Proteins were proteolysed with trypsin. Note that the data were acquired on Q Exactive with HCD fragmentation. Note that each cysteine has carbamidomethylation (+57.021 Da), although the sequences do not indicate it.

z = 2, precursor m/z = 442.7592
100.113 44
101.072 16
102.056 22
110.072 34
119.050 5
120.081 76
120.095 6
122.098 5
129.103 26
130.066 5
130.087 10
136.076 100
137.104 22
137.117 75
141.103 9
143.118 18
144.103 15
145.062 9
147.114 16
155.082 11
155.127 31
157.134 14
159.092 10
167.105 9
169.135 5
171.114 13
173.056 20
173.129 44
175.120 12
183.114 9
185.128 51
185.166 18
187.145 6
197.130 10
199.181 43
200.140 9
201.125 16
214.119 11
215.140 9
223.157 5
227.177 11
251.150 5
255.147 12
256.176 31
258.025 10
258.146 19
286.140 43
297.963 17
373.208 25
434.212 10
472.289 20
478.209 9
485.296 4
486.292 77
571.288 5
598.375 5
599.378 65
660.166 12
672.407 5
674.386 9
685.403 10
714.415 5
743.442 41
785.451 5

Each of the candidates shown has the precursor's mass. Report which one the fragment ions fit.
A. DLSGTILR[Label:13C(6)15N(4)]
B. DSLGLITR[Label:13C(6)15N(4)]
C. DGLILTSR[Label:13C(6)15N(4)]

C.

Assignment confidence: 99%
Explained peaks:
mz,ion
486.292,y4
599.378,y5
185.128,y1
286.140,b3
373.208,y3
173.056,b2
258.146,a3
145.062,a2